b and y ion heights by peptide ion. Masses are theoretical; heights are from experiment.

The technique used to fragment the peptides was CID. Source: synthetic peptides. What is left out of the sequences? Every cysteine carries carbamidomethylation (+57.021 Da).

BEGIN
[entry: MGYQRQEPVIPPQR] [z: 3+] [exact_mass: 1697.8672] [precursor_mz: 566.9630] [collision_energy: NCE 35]
497.283(100) (y4)
601.803(60) (b10(2+))
545.261(36) (b9(2+))
610.367(32) (y5)
403.748(31) (y7(2+))
447.200(25) (b7(2+))
806.488(24) (y7)
893.393(22) (b7)
784.421(20) (y13(2+))
249.145(14) (y4(2+))
495.727(13) (b8(2+))
400.230(8) (y3)
674.378(7) (y11(2+))
755.910(7) (y12(2+))
709.436(6) (y6)
1089.515(5) (b9)
1202.599(5) (b10)
305.687(4) (y5(2+))
480.191(4) (b4)
762.885(3) (b13(2+))
764.351(3) (b6)
352.133(2) (b3)
382.679(2) (b6(2+))
532.298(2) (y9(2+))
636.292(2) (b5)
650.329(2) (b11(2+))
END

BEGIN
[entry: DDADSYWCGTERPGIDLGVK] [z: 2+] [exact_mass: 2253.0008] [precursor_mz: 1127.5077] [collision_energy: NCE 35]
919.868(100) (b16(2+))
1012.481(74) (y18(2+))
1070.352(50) (b9)
1838.729(42) (b16)
416.287(25) (y4)
798.472(24) (y8)
1456.543(23) (b12)
1241.685(17) (y12)
954.573(16) (y9)
1401.715(16) (y13)
794.401(11) (y14(2+))
1587.795(11) (y14)
875.933(9) (y15(2+))
1723.702(9) (b15)
976.962(8) (y17(2+))
1013.331(8) (b8)
1054.455(8) (b19(2+))
1083.616(7) (y10)
417.125(6) (b4)
1951.813(5) (b17)
853.300(4) (b7)
1952.917(4) (y17)
531.314(3) (y5)
701.419(3) (y7)
1004.921(3) (b18(2+))
1184.663(3) (y11)
1300.442(2) (b11)
1750.858(2) (y15)
621.346(1) (y12(2+))
667.221(1) (b6)
1171.400(1) (b10)
1610.618(1) (b14)
1837.890(1) (y16)
END

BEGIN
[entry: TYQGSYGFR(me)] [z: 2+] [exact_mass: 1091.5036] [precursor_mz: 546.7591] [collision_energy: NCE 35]
828.400(100) (y7)
700.341(83) (y6)
414.704(78) (y7(2+))
537.230(34) (b5)
265.118(33) (b2)
393.177(33) (b3)
556.288(15) (y4)
643.320(11) (y5)
496.235(8) (y8(2+))
336.203(5) (y2)
189.135(4) (y1)
450.198(4) (b4)
904.384(2) (b8)
757.315(1) (b7)
END

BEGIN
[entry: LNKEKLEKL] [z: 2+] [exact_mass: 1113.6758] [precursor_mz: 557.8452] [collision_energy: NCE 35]
492.298(100) (b8(2+))
501.303(52) (y8(2+))
855.493(35) (b7)
243.140(25) (b4(2+))
260.197(25) (y2)
726.451(16) (b6)
613.367(12) (b5)
444.282(11) (y7(2+))
485.272(11) (b4)
502.324(11) (y4)
759.461(11) (y6)
887.556(11) (y7)
228.134(4) (b2)
356.229(4) (b3)
630.419(4) (y5)
389.239(3) (y3)
983.588(3) (b8)
END

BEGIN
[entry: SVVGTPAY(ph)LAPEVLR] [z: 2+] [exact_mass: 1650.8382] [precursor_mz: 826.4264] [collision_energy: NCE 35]
1208.608(100) (y10)
613.367(54) (y5)
604.807(53) (y10(2+))
733.376(47) (y13(2+))
684.404(21) (y6)
1039.486(14) (b10)
683.842(11) (y12(2+))
797.488(11) (y7)
444.245(10) (b5)
655.331(10) (y11(2+))
1040.518(10) (y8)
1366.677(9) (y12)
968.449(4) (b9)
1309.655(4) (y11)
288.203(3) (y2)
1111.555(3) (y9)
387.271(2) (y3)
399.248(2) (y7(2+))
855.365(2) (b8)
1364.650(2) (b13)
1477.734(2) (b14)
286.176(1) (b3)
343.198(1) (b4)
782.910(1) (y14(2+))
END

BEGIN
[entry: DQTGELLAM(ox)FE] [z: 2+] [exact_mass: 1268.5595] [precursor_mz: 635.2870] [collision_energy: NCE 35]
513.201(100) (y4)
757.373(86) (b7)
739.370(81) (y6)
626.285(68) (y5)
531.205(39) (b5)
442.164(38) (y3)
975.445(38) (b9)
828.410(37) (b8)
295.129(27) (y2)
1122.514(20) (b10)
644.289(18) (b6)
925.434(8) (y8)
244.093(4) (b2)
345.140(4) (b3)
868.412(4) (y7)
1026.481(4) (y9)
402.162(1) (b4)
END

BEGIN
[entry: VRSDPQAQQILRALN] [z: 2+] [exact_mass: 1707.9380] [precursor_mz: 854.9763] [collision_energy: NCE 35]
458.236(100) (b4)
1251.717(94) (y11)
788.950(14) (b14(2+))
696.889(7) (b12(2+))
732.408(7) (b13(2+))
1236.670(4) (b11)
343.209(3) (b3)
827.510(3) (y7)
754.384(1) (b7)
882.443(1) (b8)
1010.501(1) (b9)
1123.585(1) (b10)
1453.776(1) (y13)
END

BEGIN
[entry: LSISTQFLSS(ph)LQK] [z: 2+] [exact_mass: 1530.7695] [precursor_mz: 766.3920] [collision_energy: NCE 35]
902.438(100) (y7)
642.286(74) (y5)
555.254(70) (y4)
755.370(68) (y6)
666.334(66) (y11(2+))
1218.577(57) (y10)
890.498(52) (b8)
1131.545(45) (y9)
630.346(38) (b6)
709.850(29) (y12(2+))
1385.671(24) (b12)
388.255(19) (y3)
977.530(19) (b9)
777.414(18) (b7)
401.239(16) (b4)
609.792(16) (y10(2+))
502.287(14) (b5)
1030.497(14) (y8)
275.171(11) (y2)
566.276(11) (y9(2+))
314.207(9) (b3)
515.752(6) (y8(2+))
1144.529(6) (b10)
1331.661(6) (y11)
451.723(4) (y7(2+))
378.189(3) (y6(2+))
1418.693(2) (y12)
END

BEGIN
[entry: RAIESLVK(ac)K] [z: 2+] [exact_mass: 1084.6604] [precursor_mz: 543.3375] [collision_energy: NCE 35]
769.457(100) (b7)
939.562(64) (b8)
317.218(52) (y2)
670.388(25) (b6)
470.272(19) (b4)
616.403(15) (y5)
416.287(9) (y3)
929.567(5) (y8)
557.304(4) (b5)
529.371(3) (y4)
745.445(3) (y6)
341.230(2) (b3)
858.529(2) (y7)
228.146(1) (b2)
END

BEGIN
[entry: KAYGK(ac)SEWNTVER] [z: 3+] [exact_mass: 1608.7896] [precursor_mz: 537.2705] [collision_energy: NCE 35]
403.230(100) (y3)
496.745(95) (b8(2+))
806.404(63) (b7)
618.321(62) (y5)
504.278(53) (y4)
590.330(48) (b5)
553.767(37) (b9(2+))
604.291(37) (b10(2+))
403.706(36) (b7(2+))
804.400(28) (y6)
595.794(27) (y9(2+))
304.162(22) (y2)
510.741(20) (y8(2+))
295.668(12) (b5(2+))
992.484(11) (b8)
653.825(10) (b11(2+))
718.346(10) (b12(2+))
1020.474(10) (y8)
677.362(9) (b6)
363.203(8) (b3)
309.664(7) (y5(2+))
339.184(6) (b6(2+))
624.304(6) (y10(2+))
1106.526(6) (b9)
175.119(5) (y1)
705.836(5) (y11(2+))
200.139(4) (b2)
420.224(4) (b4)
252.642(3) (y4(2+))
467.225(3) (y7(2+))
741.355(2) (y12(2+))
933.442(2) (y7)
END

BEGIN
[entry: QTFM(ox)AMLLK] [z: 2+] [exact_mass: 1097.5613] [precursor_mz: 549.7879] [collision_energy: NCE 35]
373.281(100) (y3)
575.359(99) (y5)
504.321(64) (y4)
435.235(61) (y7(2+))
260.197(52) (y2)
869.462(52) (y7)
722.394(36) (y6)
952.463(13) (b8)
230.114(10) (b2)
970.510(9) (y8)
485.759(6) (y8(2+))
839.379(6) (b7)
361.701(4) (y6(2+))
524.217(4) (b4)
595.254(4) (b5)
726.295(4) (b6)
377.182(3) (b3)
288.183(1) (y5(2+))
END